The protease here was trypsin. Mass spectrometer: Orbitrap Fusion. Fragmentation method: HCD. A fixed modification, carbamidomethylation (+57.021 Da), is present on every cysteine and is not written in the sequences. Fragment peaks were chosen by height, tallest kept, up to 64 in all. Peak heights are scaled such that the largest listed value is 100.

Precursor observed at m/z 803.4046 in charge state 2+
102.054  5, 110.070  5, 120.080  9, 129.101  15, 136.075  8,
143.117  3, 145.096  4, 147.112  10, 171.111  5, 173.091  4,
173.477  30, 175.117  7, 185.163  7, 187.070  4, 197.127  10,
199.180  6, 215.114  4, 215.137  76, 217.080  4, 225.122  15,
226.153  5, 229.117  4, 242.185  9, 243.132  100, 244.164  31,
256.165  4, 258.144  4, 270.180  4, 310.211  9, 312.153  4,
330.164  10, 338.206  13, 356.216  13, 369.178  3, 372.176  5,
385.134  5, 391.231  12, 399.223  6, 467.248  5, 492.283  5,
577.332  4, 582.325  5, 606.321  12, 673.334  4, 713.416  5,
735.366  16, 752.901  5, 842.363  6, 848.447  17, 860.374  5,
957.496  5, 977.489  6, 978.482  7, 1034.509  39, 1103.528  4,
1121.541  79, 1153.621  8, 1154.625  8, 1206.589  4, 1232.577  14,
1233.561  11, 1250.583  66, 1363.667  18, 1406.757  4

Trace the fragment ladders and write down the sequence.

A neutral mass of 1604.795 Da follows from the precursor at m/z 803.4046 with charge 2+.

y ions in order from the C-terminus, measured from water plus a proton (19.018):
y1 147.112: +128.094 = K
y2 244.164: +97.052 = P
y3 391.231: +147.067 = F
y4 492.283: +101.052 = T
y5 606.321: +114.038 = N
y6 735.366: +129.045 = E
y7 848.447: +113.081 = L/I
y8 977.489: +129.042 = E
y9 1034.509: +57.020 = G
y10 1121.541: +87.032 = S
y11 1250.583: +129.042 = E
y12 1363.667: +113.084 = L/I
Beyond the last y ion, up to the whole peptide (MH+): 242.13 = tentatively E + L/I, or K + N, order unknown

For the b series, read from the N-terminus and start from a proton (1.007):
b2 243.132: +242.125 = tentatively E + L/I, or K + N, order unknown
b3 356.216: +113.084 = L/I

Sequence with mass gaps: [gap 242.125]LESGELENTFPK. Read L as L or I.

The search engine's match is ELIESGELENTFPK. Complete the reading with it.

The gap of 242.125 is EL, calculated 242.127.
Peptide mass: 1604.793 Da (calculated).

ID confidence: confident
Ion assignments:
102.05 → a1
120.08 → imm F
129.10 → y1-18
147.11 → y1
187.07 → int(GE)
215.14 → a2
217.08 → int(ES)
225.12 → b2-18
226.15 → y2-18
243.13 → b2
244.16 → y2
312.15 → int(IES-18)
330.16 → int(IES)
338.21 → b3-18
356.22 → b3
372.18 → int(ELE)
391.23 → y3
467.25 → b4-18
492.28 → y4
606.32 → y5
673.33 → y12-18^2+
735.37 → y6
848.45 → y7
977.49 → y8
1034.51 → y9
1103.53 → y10-18
1121.54 → y10
1232.58 → y11-18
1233.56 → y11-17
1250.58 → y11
1363.67 → y12